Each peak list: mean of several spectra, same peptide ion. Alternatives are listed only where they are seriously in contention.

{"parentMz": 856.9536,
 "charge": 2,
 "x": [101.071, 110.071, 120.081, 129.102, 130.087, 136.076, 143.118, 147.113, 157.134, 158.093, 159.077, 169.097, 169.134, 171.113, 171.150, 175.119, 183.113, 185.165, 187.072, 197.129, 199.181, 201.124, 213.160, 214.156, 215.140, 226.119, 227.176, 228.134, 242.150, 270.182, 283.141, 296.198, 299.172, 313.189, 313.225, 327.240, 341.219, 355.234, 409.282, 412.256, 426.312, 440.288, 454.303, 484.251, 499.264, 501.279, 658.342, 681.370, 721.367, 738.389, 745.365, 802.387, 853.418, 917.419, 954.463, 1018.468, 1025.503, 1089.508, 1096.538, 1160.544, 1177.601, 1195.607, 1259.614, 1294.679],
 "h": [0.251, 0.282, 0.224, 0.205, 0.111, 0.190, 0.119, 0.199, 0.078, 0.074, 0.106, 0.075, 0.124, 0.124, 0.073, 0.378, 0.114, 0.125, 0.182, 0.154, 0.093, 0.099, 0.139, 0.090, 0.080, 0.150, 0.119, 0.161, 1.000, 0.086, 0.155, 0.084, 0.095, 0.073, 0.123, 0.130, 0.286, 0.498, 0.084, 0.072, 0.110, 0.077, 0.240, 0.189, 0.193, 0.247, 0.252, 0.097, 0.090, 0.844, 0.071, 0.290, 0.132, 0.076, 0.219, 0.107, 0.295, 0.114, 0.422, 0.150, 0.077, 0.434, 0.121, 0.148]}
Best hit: GAILVVAATDGPM[Oxidation]PQTR
How sure: very strong, 99%
Runners-up: none in contention
Modified residues: oxidation on M13
Elemental formula: C73H125N21O24S
Explained intensity: 60%
Bonds covered: 11 of 16
Residues whose order the peaks leave open: G1-I3, P12-M13, P14-T16
Annotation: 175.119 [y1 +R], 501.279 [y4 +PQT], 745.365 [y6 +PM[Oxidation]], 802.387 [y7 +G], 917.419 [y8 +D], 1018.468 [y9 +T], 1089.508 [y10 +A], 1160.544 [y11 +A], 1259.614 [y12 +V], 242.150 [b3 +GAI], 355.234 [b4 +L], 454.303 [b5 +V], 158.093 [y1-NH3], 484.251 [y4-NH3], 681.370 [y6-CH4SO], 738.389 [y7-CH4SO], 853.418 [y8-CH4SO], 954.463 [y9-CH4SO], 1025.503 [y10-CH4SO], 1096.538 [y11-CH4SO], 1195.607 [y12-CH4SO], 1294.679 [y13-CH4SO], 101.071 [a2], 214.156 [a3], 327.240 [a4], 426.312 [a5], 270.182 [int. VVA], 341.219 [int. VVAA]

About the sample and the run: The analysed material came from Escherichia coli. Fragmentation type: HCD.